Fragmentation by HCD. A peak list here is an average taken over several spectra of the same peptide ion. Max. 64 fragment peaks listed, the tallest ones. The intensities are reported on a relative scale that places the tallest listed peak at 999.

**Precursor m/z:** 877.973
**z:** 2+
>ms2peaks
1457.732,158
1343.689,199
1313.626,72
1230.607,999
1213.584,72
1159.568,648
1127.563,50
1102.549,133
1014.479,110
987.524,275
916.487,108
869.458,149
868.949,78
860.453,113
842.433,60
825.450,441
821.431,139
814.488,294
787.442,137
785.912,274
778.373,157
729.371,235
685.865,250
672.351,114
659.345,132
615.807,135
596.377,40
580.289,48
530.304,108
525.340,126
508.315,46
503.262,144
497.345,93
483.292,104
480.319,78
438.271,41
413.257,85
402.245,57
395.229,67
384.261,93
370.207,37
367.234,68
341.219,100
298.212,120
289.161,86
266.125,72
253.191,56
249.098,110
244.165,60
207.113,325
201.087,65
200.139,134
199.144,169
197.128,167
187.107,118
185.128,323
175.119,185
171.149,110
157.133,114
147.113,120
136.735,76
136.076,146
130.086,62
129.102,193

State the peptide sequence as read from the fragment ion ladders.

Since the precursor at m/z 877.973 has charge 2+, its neutral mass is 1753.931 Da.

y ladder, read from the C-terminal end, beginning with water plus a proton (19.018):
y1 175.119: +156.101 = R
y2 289.161: +114.042 = N
y3 402.245: +113.084 = L/I
y4 530.304: +128.059 = Q
y5 659.345: +129.041 = E
y6 787.442: +128.097 = K
y7 916.487: +129.045 = E
y8 987.524: +71.037 = A
y9 1102.549: +115.025 = D
y10 1159.568: +57.019 = G
y11 1230.607: +71.039 = A
y12 1343.689: +113.082 = L/I
y13 1457.732: +114.043 = N
Taking the last y ion from MH+ leaves 297.21 = a gap, left open

For the b series, read from the N-terminus and start from a proton (1.007):
b2 185.128: +184.121 = a gap (could be A + L/I, in either order)
b3 298.212: +113.084 = L/I
b5 525.340: +227.128 = a gap (could be A + R, or L/I + N, or Q + V, in either order)
b6 596.377: +71.037 = A

Sequence with mass gaps: [gap 184.121]LNLAGDAEKEQLNR. Leu and Ile weigh the same, so both are written L.

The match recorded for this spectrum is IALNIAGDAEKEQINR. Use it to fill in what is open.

184.121 = IA (calculated 184.121)
Total: 1753.932 Da calculated, 1753.931 Da from the precursor.

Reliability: near certain
Labelled peaks: [(157.133, "a2"), (175.119, "y1"), (185.128, "b2"), (201.087, "internal AE"), (289.161, "y2"), (298.212, "b3"), (341.219, "internal LNI"), (395.229, "b4-17"), (402.245, "y3"), (497.345, "a5"), (508.315, "b5-17"), (525.340, "b5"), (530.304, "y4"), (580.289, "y10^2+"), (596.377, "b6"), (615.807, "y11^2+"), (659.345, "y5"), (672.351, "y12^2+"), (729.371, "y13^2+"), (785.912, "y14^2+"), (787.442, "y6"), (821.431, "y15^2+"), (869.458, "p-17^2+"), (916.487, "y7"), (987.524, "y8"), (1102.549, "y9"), (1159.568, "y10"), (1213.584, "y11-17"), (1230.607, "y11"), (1343.689, "y12"), (1457.732, "y13")]